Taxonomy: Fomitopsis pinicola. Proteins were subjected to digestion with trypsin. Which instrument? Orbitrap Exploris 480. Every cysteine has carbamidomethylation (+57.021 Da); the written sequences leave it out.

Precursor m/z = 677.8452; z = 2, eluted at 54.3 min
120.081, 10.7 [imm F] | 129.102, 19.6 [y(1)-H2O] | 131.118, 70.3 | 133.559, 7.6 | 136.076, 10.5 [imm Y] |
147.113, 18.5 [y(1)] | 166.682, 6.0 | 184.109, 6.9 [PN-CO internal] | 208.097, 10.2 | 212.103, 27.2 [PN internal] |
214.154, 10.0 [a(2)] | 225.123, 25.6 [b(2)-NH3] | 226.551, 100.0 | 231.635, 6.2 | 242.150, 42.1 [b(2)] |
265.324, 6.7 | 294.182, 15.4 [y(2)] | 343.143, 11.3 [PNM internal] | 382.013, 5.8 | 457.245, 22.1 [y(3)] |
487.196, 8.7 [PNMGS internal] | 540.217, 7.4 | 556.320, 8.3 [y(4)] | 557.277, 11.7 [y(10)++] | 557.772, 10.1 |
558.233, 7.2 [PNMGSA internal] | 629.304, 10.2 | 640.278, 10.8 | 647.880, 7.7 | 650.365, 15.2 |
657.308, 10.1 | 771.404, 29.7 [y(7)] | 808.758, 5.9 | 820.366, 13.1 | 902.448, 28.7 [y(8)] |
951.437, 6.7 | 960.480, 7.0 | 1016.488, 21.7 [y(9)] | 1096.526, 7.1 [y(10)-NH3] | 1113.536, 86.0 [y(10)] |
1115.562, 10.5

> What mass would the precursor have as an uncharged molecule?
By the relation M = (m/z − 1.00728) × 2, M is 1353.676 Da.

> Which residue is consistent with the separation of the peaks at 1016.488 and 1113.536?
Observed 97.048, residue mass 97.053, matched to proline (P).

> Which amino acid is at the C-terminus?
Lysine [K].

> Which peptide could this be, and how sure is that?
IQPNMGSAVYFK
Reliability: 0.99